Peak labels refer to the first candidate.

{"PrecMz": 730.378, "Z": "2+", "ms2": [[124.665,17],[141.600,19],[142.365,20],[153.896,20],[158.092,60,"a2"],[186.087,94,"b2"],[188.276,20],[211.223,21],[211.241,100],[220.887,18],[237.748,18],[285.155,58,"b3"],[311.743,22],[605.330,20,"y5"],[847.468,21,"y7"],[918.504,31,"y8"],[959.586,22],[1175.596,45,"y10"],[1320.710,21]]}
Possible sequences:
1. NAVEQANKEISTR, 0.90
Backbone bonds with an ion: 5 of 12; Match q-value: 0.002; Protein: Nucleotide-binding protein H16_A3060 (H16_A3060, Q0K786); Taxon: Cupriavidus necator; Order not shown by the fragments: N1-A2, E4-Q5, N7-K8, E9-R13

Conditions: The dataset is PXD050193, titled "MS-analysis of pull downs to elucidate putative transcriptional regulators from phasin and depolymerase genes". The sample was obtained from Cupriavidus necator H16. Recorded for this sample: strain: Re2058/pCB113 (derived from H16); material: promoter pull-down eluate from crude protein extract; medium: mineral salts medium with canola oil and urea; treatment: promoter DNA pull-down. Proteins were subjected to digestion with trypsin. Mass spectrometer used: Q Exactive HF. Processing: isotope clusters collapsed and converted to charge 1; other peaks left as measured.